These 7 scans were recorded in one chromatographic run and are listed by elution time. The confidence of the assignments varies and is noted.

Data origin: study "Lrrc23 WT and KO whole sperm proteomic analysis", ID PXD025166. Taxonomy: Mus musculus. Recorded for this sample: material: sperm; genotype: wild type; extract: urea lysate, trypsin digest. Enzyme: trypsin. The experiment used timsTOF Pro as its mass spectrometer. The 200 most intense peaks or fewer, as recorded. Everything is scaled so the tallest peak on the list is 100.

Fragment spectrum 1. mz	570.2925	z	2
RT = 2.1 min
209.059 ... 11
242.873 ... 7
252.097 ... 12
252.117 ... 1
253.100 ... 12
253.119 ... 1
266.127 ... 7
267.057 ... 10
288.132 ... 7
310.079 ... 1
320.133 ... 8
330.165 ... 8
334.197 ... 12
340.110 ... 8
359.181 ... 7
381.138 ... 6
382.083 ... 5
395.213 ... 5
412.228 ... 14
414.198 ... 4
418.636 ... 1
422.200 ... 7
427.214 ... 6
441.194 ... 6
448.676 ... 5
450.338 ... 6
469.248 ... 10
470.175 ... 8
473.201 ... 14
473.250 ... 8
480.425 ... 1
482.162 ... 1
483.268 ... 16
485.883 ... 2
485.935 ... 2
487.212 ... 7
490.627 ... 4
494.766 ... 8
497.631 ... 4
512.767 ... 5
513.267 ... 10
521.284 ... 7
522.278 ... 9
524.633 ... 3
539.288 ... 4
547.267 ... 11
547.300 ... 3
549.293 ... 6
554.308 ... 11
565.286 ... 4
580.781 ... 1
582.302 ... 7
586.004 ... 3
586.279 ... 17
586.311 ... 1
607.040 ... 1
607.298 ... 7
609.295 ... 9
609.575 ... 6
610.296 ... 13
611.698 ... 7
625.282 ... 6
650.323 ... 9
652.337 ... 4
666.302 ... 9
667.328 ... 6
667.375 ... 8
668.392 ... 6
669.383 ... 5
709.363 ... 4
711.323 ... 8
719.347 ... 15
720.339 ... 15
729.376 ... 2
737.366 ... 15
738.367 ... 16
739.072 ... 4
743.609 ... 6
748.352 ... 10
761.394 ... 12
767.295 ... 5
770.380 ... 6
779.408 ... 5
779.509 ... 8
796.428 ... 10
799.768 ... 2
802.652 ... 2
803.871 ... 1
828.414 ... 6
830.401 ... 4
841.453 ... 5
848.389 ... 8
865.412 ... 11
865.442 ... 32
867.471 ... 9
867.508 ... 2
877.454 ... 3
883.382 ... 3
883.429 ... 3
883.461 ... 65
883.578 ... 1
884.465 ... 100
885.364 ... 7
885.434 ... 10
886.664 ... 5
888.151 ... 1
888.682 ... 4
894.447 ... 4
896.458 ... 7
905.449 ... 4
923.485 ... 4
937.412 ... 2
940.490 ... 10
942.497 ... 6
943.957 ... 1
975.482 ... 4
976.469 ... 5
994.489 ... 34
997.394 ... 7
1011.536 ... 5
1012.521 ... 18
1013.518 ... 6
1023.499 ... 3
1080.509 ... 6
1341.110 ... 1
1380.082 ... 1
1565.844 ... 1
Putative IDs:
1) [Carbamidomethyl]-AQSELAAHQK, probability 0.90
Molecular formula: C47H78N16O17
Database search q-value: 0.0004
Taxon: Mus musculus
Peak assignments: 883.461: y8, 994.489: y9-NH3, 865.442: y8-H2O, 586.279: b5, 483.268: y4, 473.201: b4, 412.228: y3, 334.197: y6++, 865.412: b8, 554.308: y5, 796.428: y7, 330.165: internal-SEL, 711.323: b7-NH3, 848.389: b8-NH3, 667.375: y6, 779.408: y7-NH3, 1011.536: y9, 975.482: b9-H2O

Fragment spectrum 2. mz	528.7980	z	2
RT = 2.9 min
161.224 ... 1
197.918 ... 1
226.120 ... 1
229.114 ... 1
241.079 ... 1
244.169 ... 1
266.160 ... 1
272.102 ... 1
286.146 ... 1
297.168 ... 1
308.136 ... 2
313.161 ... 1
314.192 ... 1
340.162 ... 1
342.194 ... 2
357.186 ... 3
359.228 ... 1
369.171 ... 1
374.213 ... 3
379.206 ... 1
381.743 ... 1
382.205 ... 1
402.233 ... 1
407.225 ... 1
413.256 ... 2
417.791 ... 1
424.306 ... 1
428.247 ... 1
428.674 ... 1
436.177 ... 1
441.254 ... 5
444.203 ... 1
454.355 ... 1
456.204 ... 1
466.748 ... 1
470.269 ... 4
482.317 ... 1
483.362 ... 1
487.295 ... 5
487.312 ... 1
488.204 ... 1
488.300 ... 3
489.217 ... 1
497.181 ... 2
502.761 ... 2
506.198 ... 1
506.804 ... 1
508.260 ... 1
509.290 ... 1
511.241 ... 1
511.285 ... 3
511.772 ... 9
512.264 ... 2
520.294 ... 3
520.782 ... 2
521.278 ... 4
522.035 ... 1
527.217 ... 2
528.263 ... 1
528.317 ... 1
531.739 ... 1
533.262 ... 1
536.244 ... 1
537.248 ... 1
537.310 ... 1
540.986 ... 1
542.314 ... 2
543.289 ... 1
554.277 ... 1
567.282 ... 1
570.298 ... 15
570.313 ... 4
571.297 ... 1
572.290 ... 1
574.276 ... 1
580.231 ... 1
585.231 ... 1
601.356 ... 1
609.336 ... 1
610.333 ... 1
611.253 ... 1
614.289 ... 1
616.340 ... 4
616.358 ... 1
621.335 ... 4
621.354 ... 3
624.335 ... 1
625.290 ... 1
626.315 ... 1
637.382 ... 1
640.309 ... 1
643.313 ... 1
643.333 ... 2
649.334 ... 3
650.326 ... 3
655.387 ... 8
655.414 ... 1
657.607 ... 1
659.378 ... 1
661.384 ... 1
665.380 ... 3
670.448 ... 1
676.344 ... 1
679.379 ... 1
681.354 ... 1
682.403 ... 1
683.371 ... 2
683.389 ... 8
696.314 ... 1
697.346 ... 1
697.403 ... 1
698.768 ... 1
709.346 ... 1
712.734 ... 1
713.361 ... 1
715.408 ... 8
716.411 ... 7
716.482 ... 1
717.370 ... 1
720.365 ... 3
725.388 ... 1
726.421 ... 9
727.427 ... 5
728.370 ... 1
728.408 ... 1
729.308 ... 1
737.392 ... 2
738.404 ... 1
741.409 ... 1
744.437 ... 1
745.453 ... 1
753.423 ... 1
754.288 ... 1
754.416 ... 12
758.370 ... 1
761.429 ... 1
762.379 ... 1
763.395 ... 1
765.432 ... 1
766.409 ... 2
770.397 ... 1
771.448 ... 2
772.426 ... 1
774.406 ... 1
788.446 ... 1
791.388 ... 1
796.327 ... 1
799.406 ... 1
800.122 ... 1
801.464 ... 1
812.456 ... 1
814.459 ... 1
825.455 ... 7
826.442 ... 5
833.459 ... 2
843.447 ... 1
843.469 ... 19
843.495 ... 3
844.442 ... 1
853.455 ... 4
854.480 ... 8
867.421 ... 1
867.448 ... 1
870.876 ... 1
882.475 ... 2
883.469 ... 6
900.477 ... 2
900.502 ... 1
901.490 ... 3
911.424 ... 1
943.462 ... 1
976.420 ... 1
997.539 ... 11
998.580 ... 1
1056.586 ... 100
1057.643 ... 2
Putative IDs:
1) [Carbamidomethyl]-RQVEIAQR, probability 0.70
Peak assignments: 1056.586: precursor, 843.469: y7, 570.298: b4, 754.416: b6, 726.421: a6, 854.480: a7, 715.408: y6, 655.387: a5, 683.389: b5, 825.455: y7-H2O, 716.411: y6 isotope, 826.442: y7-NH3, 441.254: b3, 727.427: a6 isotope, 487.295: y4, 616.340: y5, 470.269: y4-NH3, 488.300: y4 isotope, 374.213: y3, 357.186: y3-NH3, 665.380: b5-H2O, 520.294: precursor-NH3++, 342.194: b2, 882.475: b7, 737.392: b6-NH3, 413.256: a3, 697.403: y6-H2O, 314.192: a2, 286.146: y2-NH3, 571.297: b4 isotope

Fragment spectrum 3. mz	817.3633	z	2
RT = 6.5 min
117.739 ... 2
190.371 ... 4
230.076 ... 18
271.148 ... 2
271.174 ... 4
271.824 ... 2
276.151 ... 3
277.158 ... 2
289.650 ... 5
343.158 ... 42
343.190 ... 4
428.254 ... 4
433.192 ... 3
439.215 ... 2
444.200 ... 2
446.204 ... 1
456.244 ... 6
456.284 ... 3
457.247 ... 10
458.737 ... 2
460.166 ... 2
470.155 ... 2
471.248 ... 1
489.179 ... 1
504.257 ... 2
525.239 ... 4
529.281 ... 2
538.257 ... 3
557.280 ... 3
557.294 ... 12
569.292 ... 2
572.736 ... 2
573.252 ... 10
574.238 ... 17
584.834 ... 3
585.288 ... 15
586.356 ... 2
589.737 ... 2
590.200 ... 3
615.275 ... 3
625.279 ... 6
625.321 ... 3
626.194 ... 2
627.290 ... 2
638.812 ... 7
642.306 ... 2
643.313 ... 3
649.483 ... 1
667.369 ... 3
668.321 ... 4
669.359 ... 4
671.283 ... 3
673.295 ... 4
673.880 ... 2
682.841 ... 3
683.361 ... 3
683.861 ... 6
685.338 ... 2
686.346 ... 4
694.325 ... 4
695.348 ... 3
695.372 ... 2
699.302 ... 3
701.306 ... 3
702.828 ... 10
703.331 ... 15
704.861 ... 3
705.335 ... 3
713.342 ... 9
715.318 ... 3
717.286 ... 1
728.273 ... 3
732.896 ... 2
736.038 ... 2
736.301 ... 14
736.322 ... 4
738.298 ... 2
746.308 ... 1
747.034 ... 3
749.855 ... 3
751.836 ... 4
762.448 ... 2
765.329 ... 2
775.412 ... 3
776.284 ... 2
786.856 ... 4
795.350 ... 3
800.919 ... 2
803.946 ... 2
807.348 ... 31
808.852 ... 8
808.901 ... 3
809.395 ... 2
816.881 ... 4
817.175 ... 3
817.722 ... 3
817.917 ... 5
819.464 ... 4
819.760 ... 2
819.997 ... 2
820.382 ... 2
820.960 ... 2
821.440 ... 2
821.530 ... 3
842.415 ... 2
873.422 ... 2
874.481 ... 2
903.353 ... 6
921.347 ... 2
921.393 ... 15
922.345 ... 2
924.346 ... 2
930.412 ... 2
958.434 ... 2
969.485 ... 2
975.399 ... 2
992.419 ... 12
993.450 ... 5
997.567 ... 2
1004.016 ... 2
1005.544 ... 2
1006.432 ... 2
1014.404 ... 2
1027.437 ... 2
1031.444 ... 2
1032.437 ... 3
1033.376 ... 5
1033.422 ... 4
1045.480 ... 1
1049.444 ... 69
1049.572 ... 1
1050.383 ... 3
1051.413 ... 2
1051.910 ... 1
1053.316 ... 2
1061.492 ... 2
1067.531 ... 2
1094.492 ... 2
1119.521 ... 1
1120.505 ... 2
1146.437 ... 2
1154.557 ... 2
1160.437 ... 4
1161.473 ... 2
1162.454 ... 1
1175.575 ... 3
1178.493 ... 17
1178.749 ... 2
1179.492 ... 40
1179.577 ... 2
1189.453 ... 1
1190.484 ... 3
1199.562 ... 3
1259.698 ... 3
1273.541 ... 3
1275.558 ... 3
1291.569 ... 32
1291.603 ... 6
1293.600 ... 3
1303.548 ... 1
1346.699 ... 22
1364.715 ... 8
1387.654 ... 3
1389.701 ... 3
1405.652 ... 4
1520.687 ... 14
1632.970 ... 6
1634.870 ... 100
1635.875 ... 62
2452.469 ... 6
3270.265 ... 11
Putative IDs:
1) [Carbamidomethyl]-GDLLEGANAYHC[Carbamidomethyl]EK, probability 0.70
Peak assignments: 1049.444: y9, 343.158: b3, 1291.569: y11, 807.348: y6, 230.076: b2, 1178.493: y10, 921.393: y7, 703.331: y12++ isotope, 585.288: b5, 736.301: y5, 557.294: a5, 992.419: y8, 702.828: y12++, 573.252: y4, 713.342: b7, 808.852: precursor-NH3++, 456.244: b4, 694.325: y12-NH3++, 751.836: y13-NH3++, 1273.541: y11-H2O, 1032.437: y9-NH3, 590.200: internal-YHC[Carbamidomethyl]E, 276.151: y2, 671.283: b12-NH3++, 695.348: b7-H2O, 1387.654: y12-NH3, 642.306: b6, 975.399: y8-NH3, 589.737: y10++, 1031.444: y9-H2O, 1061.492: b10, 1161.473: y10-NH3

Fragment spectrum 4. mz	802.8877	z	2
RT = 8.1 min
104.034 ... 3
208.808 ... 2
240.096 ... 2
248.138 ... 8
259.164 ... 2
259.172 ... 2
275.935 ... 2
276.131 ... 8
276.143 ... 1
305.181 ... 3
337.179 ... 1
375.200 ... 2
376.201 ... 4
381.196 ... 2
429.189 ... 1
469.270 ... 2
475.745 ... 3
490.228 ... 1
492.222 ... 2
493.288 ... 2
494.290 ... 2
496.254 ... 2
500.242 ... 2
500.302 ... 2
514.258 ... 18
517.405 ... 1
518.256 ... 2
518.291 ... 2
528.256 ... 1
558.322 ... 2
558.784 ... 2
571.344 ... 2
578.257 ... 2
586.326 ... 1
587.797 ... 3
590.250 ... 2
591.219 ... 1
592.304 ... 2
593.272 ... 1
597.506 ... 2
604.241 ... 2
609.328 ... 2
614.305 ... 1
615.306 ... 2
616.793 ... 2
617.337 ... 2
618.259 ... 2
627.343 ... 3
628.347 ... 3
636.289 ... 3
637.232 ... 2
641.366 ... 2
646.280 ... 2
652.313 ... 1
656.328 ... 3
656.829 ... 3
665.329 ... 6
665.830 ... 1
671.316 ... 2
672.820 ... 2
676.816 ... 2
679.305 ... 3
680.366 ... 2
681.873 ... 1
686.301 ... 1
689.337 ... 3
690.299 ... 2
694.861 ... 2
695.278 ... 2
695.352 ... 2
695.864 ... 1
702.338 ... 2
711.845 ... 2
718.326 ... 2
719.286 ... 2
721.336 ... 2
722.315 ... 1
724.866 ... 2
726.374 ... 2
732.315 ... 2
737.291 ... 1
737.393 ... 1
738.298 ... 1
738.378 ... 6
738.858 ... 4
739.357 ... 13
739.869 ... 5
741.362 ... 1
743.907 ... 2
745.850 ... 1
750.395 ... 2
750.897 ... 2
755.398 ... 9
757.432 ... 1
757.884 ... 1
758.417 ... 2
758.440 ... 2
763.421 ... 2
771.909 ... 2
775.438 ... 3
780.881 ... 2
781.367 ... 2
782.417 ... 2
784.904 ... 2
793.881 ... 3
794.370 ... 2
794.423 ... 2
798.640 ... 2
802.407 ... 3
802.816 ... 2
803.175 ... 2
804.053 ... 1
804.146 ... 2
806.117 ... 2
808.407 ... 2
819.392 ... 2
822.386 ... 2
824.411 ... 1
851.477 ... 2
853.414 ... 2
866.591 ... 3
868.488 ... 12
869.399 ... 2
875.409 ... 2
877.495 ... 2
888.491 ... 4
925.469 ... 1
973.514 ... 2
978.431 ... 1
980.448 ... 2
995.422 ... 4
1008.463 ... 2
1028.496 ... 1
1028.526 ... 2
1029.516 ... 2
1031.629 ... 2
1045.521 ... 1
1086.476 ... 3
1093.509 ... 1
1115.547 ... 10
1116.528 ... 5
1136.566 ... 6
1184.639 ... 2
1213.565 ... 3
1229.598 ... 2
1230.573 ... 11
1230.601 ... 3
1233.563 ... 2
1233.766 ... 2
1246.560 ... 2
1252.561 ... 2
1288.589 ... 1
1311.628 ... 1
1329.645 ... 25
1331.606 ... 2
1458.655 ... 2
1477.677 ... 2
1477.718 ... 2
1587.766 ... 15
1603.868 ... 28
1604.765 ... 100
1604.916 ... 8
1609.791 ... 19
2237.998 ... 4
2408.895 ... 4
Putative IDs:
1) [Carbamidomethyl]-AFVDSC[Carbamidomethyl]LQLHETK, probability 0.85
Molecular formula: C69H109N19O23S
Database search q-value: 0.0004
Taxon: Mus musculus
Peak assignments: 1604.765: precursor, 1329.645: y11, 514.258: y4, 868.488: y7, 1230.573: y10, 1115.547: y9, 755.398: y6, 276.131: b2, 248.138: a2, 665.329: y11++, 738.378: y6-NH3, 738.858: y12++, 627.343: y5, 656.328: y11-H2O++, 656.829: y11-H2O++ isotope, 1213.565: y10-NH3, 679.305: b11++, 793.881: precursor-H2O++, 719.286: b6-H2O, 609.328: y5-H2O, 794.370: precursor-NH3++, 375.200: b3, 721.336: b12-NH3++, 496.254: y4-H2O, 1028.526: y8, 1458.655: b12, 1311.628: y11-H2O, 665.830: y11++ isotope, 737.393: y6-H2O, 490.228: b4, 737.291: b6, 978.431: b8

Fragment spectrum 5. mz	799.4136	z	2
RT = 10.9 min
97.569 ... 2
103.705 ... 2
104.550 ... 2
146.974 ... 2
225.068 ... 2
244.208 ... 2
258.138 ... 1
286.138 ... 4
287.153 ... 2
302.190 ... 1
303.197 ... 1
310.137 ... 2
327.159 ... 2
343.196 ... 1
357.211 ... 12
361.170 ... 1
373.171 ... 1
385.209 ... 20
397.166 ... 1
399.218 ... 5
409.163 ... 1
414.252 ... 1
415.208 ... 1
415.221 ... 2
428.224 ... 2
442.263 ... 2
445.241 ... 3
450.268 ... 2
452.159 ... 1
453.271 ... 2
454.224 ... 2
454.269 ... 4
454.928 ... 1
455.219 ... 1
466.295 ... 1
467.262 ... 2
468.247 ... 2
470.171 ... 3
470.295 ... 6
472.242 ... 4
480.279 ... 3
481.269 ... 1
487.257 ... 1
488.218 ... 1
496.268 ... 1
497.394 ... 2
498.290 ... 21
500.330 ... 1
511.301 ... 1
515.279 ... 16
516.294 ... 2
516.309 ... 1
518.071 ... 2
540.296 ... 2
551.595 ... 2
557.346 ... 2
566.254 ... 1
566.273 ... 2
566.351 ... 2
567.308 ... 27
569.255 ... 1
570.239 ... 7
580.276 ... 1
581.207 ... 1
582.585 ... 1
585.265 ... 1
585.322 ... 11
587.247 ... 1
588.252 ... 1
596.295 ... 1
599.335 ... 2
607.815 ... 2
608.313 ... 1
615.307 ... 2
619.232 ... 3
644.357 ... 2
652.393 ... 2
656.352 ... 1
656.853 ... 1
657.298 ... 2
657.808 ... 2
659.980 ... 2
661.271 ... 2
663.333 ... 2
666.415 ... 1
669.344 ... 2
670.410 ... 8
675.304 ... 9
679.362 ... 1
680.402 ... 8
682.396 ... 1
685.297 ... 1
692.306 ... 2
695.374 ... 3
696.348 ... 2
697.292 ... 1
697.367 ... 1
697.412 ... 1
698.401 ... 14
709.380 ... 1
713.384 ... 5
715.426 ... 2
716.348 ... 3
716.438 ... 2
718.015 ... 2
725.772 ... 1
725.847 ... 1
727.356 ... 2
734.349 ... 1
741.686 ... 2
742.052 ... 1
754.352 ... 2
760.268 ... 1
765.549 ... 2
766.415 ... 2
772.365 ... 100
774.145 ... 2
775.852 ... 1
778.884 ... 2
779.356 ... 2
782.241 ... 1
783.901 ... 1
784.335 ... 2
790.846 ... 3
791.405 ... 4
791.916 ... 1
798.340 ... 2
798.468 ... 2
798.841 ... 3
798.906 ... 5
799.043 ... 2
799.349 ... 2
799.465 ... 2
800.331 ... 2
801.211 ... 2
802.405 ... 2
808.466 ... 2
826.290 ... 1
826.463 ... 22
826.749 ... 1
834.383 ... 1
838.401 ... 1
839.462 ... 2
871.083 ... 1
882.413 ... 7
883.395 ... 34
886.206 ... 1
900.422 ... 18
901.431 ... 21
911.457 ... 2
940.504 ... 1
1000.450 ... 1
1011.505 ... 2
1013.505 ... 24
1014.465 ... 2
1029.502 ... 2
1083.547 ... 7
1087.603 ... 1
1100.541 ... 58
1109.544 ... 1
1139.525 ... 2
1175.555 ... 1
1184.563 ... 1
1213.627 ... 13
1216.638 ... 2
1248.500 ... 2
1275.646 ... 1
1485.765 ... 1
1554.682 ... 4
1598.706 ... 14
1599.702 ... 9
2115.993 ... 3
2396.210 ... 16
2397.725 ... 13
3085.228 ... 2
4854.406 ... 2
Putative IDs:
1) LGDVISIQPC[Carbamidomethyl]PD[Carbamidomethyl]VK, probability 0.70
Peak assignments: 772.365: y6, 1100.541: y9, 883.395: y7-NH3, 567.308: b6-H2O, 1013.505: y8, 826.463: b8, 498.290: b5, 901.431: y7 isotope, 385.209: b4, 900.422: y7, 515.279: y4, 698.401: b7, 1213.627: y10, 357.211: a4, 585.322: b6, 675.304: y5, 680.402: b7-H2O, 670.410: a7, 1083.547: b10, 882.413: y7-H2O, 470.295: a5, 286.138: b3, 480.279: b5-H2O, 798.468: a8, 754.352: y6-H2O, 657.298: y5-H2O, 442.263: internal-ISIQ, 656.853: y11++, 734.349: y13-NH3++

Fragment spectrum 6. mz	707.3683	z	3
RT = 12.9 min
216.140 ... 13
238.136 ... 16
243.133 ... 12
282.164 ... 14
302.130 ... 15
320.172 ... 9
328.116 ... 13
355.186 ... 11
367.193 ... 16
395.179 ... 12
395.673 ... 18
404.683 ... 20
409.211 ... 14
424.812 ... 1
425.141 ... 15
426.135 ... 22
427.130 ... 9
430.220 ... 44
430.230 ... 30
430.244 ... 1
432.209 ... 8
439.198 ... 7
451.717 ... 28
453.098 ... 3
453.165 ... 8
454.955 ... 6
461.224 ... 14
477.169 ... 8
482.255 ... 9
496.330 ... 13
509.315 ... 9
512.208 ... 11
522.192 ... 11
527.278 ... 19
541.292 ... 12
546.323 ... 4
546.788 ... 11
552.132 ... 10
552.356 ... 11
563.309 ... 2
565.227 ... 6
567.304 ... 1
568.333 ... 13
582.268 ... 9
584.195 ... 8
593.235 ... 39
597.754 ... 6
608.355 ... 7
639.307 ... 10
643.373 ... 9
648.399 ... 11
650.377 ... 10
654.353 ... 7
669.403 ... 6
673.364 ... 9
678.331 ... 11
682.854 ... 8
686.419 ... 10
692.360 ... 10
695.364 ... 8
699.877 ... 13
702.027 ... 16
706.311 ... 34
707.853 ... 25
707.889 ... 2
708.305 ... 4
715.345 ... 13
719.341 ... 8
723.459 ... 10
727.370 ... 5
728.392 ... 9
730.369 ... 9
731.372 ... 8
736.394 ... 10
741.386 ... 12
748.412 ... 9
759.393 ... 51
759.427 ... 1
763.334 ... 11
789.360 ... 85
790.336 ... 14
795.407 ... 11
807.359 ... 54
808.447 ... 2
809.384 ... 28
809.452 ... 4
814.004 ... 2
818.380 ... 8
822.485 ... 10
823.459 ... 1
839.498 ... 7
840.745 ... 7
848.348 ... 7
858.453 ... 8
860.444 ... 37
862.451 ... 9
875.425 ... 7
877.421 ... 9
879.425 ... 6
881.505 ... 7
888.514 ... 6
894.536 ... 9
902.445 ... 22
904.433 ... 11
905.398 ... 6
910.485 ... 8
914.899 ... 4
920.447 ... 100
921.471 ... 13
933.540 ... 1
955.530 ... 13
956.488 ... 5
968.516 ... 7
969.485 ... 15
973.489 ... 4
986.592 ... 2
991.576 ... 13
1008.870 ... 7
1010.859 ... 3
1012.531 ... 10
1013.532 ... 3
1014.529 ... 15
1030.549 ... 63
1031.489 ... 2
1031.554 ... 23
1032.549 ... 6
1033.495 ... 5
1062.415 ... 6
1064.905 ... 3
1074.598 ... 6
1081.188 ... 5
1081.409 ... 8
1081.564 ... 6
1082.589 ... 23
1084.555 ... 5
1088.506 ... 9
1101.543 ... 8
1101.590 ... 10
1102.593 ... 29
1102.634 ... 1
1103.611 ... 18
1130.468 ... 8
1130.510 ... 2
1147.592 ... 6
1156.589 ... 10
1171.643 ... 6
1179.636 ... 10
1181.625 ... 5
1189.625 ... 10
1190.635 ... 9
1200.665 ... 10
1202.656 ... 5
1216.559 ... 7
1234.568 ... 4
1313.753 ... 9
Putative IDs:
1) [Carbamidomethyl]-HDDPALTLVAGLTSNKPADK, probability 0.70
Peak assignments: 920.447: b8, 789.360: b7-H2O, 1030.549: y10, 807.359: b7, 759.393: y7, 593.235: b5, 860.444: y8, 430.230: y4, 451.717: b8-H2O++, 1031.554: y10 isotope, 902.445: b8-H2O, 425.141: b3, 328.116: internal-DDP, 921.471: b18-NH3++, 955.530: y9-H2O, 395.179: b7-H2O++, 541.292: y5-NH3, 741.386: y7-H2O, 522.192: b4, 1200.665: y12, 1101.590: y11, 1012.531: y10-H2O, 1313.753: y13, 654.353: y6-H2O, 1032.549: y10 2nd isotope, 1147.592: b11, 956.488: y9-NH3, 1084.555: y11-NH3, 1013.532: y10-H2O isotope

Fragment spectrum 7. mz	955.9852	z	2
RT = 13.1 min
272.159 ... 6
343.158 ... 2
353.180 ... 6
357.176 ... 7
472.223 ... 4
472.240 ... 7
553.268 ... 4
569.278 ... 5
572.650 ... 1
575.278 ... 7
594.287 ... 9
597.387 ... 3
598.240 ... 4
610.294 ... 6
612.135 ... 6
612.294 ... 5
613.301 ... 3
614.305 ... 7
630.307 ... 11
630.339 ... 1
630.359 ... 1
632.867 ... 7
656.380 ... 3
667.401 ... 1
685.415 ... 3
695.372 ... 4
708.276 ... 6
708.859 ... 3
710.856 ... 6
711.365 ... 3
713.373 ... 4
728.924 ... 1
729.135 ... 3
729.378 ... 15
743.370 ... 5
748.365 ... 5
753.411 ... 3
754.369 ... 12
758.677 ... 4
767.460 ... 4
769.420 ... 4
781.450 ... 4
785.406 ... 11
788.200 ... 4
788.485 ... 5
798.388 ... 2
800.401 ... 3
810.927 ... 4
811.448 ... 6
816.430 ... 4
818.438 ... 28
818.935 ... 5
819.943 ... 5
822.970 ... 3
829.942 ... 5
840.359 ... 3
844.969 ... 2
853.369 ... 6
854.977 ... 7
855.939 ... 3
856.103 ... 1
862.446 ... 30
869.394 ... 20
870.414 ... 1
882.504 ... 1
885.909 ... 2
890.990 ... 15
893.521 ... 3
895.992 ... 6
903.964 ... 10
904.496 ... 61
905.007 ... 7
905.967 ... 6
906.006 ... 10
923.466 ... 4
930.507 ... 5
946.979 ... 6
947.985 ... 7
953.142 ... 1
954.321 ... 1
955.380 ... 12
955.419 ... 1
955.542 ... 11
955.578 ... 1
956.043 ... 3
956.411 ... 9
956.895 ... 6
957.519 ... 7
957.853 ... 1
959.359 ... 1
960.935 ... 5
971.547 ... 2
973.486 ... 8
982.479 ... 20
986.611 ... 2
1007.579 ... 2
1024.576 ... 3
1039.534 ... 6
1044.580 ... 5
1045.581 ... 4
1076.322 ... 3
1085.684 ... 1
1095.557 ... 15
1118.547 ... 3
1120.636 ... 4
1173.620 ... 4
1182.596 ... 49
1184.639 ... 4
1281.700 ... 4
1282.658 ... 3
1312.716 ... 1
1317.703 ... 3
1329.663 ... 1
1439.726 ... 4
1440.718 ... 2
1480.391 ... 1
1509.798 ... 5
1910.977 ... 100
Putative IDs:
1) TSSPVGTVSLIDFSSNTAK, probability 0.90
Molecular formula: C82H135N21O31
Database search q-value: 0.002
Taxon: Mus musculus
Peak assignments: 1182.596: y11, 818.438: y16++, 869.394: y8, 982.479: y9, 729.378: b8, 1095.557: y10, 754.369: y7, 630.307: b7, 472.240: b5, 946.979: precursor-H2O++, 818.935: y16++ isotope, 612.294: b7-H2O, 1439.726: y14, 613.301: b7-H2O isotope, 1024.576: b11-H2O, 1440.718: y14 isotope, 798.388: b9-H2O